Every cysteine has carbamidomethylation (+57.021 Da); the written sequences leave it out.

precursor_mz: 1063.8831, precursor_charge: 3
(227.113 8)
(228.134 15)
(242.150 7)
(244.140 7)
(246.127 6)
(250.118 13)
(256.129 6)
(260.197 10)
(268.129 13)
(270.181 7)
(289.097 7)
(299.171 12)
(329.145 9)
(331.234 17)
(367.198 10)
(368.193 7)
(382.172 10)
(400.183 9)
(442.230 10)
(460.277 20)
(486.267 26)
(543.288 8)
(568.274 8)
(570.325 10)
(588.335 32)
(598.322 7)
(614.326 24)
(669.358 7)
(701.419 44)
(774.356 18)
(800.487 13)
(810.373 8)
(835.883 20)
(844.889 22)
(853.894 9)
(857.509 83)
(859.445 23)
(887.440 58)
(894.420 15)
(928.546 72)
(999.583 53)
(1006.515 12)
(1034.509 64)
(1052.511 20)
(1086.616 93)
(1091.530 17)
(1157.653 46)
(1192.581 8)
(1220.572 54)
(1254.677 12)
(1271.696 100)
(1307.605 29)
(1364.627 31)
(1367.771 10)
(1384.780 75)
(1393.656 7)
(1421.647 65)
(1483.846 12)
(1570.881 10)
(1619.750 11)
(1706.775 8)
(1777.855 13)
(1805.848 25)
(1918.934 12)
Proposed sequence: SRLEGACIFGQ(deam)SGGPTSVINASAAGVIQEALK
Reliability: secure
Calculated mass: 3188.6136 Da | Precursor error: +4.4 ppm | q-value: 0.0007 | Precursor neutral mass: 3188.627 Da | Order not shown by the fragments: S1-R2, L3-E4, P15-T16, L31-K32
Fragment annotation:
- b2-NH3, 227.11
- int IN, 228.13
- int IQ, 242.15
- b2, 244.14
- int GPT, 256.13
- y2, 260.20
- int GVI, 270.18
- int GAC, 289.10
- int INA, 299.17
- int QEA, 329.15
- y3, 331.23
- int IQEA, 442.23
- y4, 460.28
- b4, 486.27
- b5, 543.29
- y5-H2O, 570.33
- y5, 588.34
- b6, 614.33
- y6, 701.42
- b7, 774.36
- y7, 800.49
- b16 2+, 810.37
- b17-H2O 2+, 844.89
- b17 2+, 853.89
- y8, 857.51
- a8, 859.45
- b8, 887.44
- b18-H2O 2+, 894.42
- y9, 928.55
- y10, 999.58
- a9, 1006.52
- b9, 1034.51
- b21 2+, 1052.51
- y11, 1086.62
- b10, 1091.53
- y12, 1157.65
- a11, 1192.58
- b11, 1220.57
- y13-NH3, 1254.68
- y13, 1271.70
- b12, 1307.61
- b13, 1364.63
- y14, 1384.78
- a14, 1393.66
- b14, 1421.65
- y15, 1483.85
- y16, 1570.88
- b16, 1619.75
- b17, 1706.78
- a18, 1777.86
- b18, 1805.85
- b19, 1918.93

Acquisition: Experimental condition: organism: SEM1b microbial consortium (Ruminiclostridium thermocellum, Coprothermobacter proteolyticus, Methanothermobacter thermautotrophicus and others); material: cells from culture; medium: spruce cellulose medium; time: 23 h. Proteins were proteolysed with trypsin. How were the spectra acquired? On Q Exactive, using HCD.